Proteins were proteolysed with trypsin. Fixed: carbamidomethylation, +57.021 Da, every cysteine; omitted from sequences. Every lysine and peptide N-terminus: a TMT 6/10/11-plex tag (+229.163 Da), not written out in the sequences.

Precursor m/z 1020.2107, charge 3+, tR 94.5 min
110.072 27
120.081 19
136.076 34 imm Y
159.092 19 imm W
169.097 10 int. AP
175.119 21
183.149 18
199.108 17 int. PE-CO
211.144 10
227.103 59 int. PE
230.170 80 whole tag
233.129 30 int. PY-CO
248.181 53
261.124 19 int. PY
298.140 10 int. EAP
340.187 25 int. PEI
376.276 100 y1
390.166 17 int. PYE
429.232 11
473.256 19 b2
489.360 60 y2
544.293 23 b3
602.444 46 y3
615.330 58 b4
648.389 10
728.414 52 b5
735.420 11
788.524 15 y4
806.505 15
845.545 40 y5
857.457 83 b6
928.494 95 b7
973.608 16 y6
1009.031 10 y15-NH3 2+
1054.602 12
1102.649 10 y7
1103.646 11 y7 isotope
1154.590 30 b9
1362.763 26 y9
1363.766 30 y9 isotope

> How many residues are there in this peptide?
23 residues in total.

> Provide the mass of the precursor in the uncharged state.
The expression (m/z − 1.00728) × 3 evaluates to 3057.610 Da.

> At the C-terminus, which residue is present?
K = lysine.

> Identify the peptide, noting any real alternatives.
* NEAALEAPEILNSDPYEQGWLLK | 99%